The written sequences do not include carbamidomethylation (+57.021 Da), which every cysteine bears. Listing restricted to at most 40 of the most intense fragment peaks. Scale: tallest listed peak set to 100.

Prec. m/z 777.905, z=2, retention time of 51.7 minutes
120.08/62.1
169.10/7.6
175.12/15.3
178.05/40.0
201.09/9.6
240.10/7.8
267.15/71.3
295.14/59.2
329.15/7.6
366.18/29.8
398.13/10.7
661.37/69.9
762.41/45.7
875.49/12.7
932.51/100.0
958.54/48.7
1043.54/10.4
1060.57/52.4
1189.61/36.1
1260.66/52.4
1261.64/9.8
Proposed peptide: FFAEQGLTPEFLR
Confidence in the match: 99%
Next best: -
PTMs: none
Molecular formula: C74H107N17O20
Monoisotopic mass: 1553.7878 Da
Intensity explained: 84%
Backbone bonds with an ion: 8 of 12
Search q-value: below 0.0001
Taxon: Amycolatopsis mediterranei
Order not shown by the fragments: P9-L12
Ion assignments: 120.08: F immonium; 175.12: y1; 201.09: internal AE; 267.15: a2; 295.14: b2; 329.15: internal AEQ; 366.18: b3; 661.37: y5; 762.41: y6; 875.49: y7; 932.51: y8; 1043.54: y9-NH3; 1060.57: y9; 1189.61: y10; 1260.66: y11

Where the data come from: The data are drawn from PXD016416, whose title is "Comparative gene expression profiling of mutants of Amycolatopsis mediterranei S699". Sample species: Amycolatopsis mediterranei S699. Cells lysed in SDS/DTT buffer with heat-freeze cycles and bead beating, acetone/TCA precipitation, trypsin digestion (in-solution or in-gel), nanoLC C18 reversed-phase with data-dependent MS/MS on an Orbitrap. Proteins were digested with trypsin. The instrument was Q Exactive.